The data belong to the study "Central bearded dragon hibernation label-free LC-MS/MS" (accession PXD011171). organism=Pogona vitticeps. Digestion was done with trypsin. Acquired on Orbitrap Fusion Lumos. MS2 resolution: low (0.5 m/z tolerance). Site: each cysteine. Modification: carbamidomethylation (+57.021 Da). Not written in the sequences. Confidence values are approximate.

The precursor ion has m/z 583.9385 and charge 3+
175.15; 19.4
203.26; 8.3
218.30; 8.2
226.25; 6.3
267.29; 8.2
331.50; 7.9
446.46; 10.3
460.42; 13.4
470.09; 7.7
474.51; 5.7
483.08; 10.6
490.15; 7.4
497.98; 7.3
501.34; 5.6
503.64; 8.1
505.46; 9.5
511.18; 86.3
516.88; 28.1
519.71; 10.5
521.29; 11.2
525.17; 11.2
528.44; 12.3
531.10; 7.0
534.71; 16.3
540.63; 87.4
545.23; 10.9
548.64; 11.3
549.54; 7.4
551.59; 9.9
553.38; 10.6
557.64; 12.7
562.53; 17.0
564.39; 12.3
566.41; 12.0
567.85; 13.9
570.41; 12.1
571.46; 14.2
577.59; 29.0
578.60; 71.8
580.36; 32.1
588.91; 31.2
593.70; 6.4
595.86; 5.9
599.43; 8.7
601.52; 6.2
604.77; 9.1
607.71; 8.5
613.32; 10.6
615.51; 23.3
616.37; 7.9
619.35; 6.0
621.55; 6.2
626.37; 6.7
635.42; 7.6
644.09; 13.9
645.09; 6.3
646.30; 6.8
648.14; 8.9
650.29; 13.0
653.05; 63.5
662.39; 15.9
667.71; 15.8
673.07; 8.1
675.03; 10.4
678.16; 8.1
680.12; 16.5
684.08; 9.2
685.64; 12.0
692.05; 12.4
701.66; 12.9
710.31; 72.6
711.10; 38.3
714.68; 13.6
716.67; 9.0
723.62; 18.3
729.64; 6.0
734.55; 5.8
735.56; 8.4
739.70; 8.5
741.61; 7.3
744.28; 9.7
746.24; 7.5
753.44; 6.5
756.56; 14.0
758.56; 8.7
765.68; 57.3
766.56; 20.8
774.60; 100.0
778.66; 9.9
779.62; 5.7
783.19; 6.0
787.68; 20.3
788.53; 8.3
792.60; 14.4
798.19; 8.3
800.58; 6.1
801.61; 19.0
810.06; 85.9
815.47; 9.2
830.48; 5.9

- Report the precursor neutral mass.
  In daltons, 1748.794, from (m/z − 1.00728) × 3.

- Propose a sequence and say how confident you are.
  MAQDKQEQEEARMR
Certainty: firm, 99%
Close rivals: none

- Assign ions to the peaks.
  y(1): 175.15
y(5): 662.39
y(7)++: 460.42
y(9)++: 588.91
y(10)++: 653.05
y(11)++: 710.31
y(12)++: 774.60
y(13)++: 810.06
y(13)+++: 540.63

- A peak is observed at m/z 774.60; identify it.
  m/z 774.60, ion y(12)++, the last 12 residues (QDKQEQEEARMR), charge 2+.